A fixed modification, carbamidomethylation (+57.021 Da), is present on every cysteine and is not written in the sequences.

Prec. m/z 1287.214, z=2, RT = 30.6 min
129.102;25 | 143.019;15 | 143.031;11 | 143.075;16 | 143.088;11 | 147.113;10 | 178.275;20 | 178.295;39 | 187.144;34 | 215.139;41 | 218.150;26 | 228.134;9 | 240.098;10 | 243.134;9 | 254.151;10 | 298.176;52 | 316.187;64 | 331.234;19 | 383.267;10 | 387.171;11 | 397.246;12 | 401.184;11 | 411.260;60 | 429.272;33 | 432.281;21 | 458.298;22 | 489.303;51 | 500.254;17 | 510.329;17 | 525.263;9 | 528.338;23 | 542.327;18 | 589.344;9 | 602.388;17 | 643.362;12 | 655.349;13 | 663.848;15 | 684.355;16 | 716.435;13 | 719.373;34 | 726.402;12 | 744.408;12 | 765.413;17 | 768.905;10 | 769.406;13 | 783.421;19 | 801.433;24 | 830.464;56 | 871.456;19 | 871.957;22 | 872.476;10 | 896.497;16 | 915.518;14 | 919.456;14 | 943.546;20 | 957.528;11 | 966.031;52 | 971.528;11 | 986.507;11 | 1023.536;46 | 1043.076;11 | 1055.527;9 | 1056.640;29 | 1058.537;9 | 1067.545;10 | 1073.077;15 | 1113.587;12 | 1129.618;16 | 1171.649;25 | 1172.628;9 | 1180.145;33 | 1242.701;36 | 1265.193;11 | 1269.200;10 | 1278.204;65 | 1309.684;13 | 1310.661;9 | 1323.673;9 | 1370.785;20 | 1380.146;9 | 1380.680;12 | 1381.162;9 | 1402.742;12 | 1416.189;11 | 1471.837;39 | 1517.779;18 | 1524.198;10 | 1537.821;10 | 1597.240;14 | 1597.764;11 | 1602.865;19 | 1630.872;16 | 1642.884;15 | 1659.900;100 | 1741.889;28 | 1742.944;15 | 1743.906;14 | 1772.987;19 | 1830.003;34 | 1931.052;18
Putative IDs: {"TLTIVDTGIGMTKADLINNLGTIAK": "possible", "TLTLVDTGIGMTKADLINNLGTIAK": "possible"}
I/L variants: identical fragment masses.
Ions assigned (best match): 129.10 (y1-18), 147.11 (y1), 187.14 (a2), 215.14 (b2), 218.15 (y2), 228.13 (int(IN)), 298.18 (b3-18), 316.19 (b3), 331.23 (y3), 411.26 (b4-18), 429.27 (b4), 432.28 (y4), 489.30 (y5), 510.33 (b5-18), 528.34 (b5), 602.39 (y6), 643.36 (b6), 716.44 (y7), 726.40 (b7-18), 744.41 (b7), 783.42 (b8-18), 801.43 (b8), 830.46 (y8), 872.48 (b17^2), 896.50 (b9-18), 915.52 (y18^2), 943.55 (y9), 957.53 (y19-17^2), 966.03 (y19^2), 971.53 (b10), 986.51 (b19^2), 1023.54 (y20^2), 1043.08 (b20^2), 1056.64 (y10), 1073.08 (y21^2), 1113.59 (b22-17^2), 1129.62 (y22^2), 1171.65 (y11), 1180.15 (y23^2), 1242.70 (y12), 1278.20 (parent-18^2), 1370.79 (y13), 1402.74 (b14), 1471.84 (y14), 1517.78 (b15), 1602.87 (y15), 1630.87 (b16), 1642.88 (y16-17), 1659.90 (y16), 1772.99 (y17), 1830.00 (y18), 1931.05 (y19)

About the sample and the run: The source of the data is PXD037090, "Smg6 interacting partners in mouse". The sample material stems from Mus musculus. The sample: material: chromatoid body from testis; genotype: control (Smg6 floxed, Ngn3-Cre negative); extract: DDX4 immunoprecipitation (chromatoid body isolation). The protease used was trypsin. Data were collected with HCD fragmentation on LTQ Orbitrap Elite.